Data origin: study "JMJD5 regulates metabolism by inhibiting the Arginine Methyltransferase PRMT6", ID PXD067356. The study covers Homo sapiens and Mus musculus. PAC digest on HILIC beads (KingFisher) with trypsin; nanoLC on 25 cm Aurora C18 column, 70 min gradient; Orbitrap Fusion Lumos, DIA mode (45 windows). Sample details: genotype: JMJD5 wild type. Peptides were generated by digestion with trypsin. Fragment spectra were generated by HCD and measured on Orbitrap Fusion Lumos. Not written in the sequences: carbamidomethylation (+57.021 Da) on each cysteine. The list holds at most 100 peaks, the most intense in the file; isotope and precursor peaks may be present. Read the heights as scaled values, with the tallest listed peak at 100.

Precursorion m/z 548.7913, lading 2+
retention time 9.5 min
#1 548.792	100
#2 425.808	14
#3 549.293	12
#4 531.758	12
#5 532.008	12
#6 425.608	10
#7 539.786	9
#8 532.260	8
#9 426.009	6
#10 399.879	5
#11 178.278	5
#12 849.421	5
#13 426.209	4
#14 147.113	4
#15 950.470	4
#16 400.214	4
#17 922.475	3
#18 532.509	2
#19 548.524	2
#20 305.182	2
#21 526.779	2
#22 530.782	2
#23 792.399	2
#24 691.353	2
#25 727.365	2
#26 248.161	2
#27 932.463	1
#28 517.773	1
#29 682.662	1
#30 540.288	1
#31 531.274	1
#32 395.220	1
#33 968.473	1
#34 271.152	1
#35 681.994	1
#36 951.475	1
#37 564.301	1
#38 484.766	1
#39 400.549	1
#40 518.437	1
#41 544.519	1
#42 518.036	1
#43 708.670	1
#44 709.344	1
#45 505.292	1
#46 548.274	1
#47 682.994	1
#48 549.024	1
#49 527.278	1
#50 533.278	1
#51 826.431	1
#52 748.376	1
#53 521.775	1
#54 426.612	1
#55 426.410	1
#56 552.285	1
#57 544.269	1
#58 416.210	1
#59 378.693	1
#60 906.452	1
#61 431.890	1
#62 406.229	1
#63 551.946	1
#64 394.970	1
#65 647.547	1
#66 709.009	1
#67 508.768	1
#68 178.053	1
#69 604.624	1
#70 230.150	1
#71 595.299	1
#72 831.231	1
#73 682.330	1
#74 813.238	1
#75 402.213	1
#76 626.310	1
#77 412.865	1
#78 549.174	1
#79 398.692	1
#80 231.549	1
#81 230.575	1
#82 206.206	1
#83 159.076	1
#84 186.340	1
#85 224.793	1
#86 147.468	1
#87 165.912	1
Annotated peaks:
147.11 y1
230.15 y2-H2O
248.16 y2
271.15 b3
305.18 y3
406.23 y4
416.21 b9-H2O++
505.29 a5
533.28 b5
539.79 parent-H2O++
540.29 parent-H2O++ M+1
548.79 parent++
549.29 parent++ M+1
564.30 y6
691.35 b7
727.37 y7
792.40 b8
826.43 y8
849.42 b9
922.48 a10
932.46 b10-H2O
950.47 b10
951.48 b10 M+1
Candidate peptides:
- GGRVYGTTGTK [0.99]
Modified residues: none; Formula: C46H77N15O16; Theoretical neutral mass: 1095.5673 Da; From protein: Pre-mRNA 3'-end-processing factor FIP1 (FIP1L1, Q6UN15); Protein positions: 125-135; Organism: Homo sapiens; Observed mass: 1095.568 Da; Cleavage: one end was not made by the enzyme